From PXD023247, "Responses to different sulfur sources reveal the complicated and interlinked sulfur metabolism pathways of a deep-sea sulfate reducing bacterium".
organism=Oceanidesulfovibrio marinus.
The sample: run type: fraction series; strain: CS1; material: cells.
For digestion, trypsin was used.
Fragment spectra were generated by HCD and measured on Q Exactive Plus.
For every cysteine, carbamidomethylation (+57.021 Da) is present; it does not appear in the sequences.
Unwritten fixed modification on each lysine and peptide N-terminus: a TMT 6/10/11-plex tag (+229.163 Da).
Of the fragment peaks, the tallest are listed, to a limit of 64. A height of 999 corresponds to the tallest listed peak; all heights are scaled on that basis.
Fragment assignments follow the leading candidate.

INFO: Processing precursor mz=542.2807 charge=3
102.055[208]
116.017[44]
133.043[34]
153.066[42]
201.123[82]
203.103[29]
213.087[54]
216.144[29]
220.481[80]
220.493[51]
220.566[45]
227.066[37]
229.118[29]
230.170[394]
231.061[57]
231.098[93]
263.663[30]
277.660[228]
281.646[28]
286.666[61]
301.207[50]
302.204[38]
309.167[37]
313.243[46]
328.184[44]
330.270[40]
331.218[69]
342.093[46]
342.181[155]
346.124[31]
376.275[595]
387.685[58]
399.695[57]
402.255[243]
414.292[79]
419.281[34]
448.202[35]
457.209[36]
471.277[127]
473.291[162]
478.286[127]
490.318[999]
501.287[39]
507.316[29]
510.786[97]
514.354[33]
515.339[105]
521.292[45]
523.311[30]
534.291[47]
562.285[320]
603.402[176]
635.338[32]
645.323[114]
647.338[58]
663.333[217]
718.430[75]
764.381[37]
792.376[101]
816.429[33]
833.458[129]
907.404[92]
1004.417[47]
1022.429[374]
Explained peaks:
376.275,y1
490.318,y2
603.402,y3
302.204,y3²⁺
718.430,y4
833.458,y5
331.218,b1
402.255,b2
562.285,b3
663.333,b4
792.376,b5
907.404,b6
1022.429,b7
473.291,y2-NH3
816.429,y5-NH3
645.323,b4-H2O
1004.417,b7-H2O
534.291,a3
635.338,a4
764.381,a5
201.123,int DL-CO
203.103,int TE-CO
213.087,int TE-H2O
229.118,int DL
231.061,int DD
231.098,int TE
346.124,int TED
102.055,imm. E
133.043,imm. C(cam)
230.170,tag ion
Peptide: TACTEDDLNK
ID confidence: very high
PTMs: only the fixed ones
Molecular formula: C61[13C]8H115N15[15N]2O25S
Calculated mass: 1623.8180 Da
Error: +1.4 ppm
From protein: CoB--CoM heterodisulfide reductase iron-sulfur subunit A family protein (DQK91_00235, A0A6P1ZKR0)
Residues: 149-158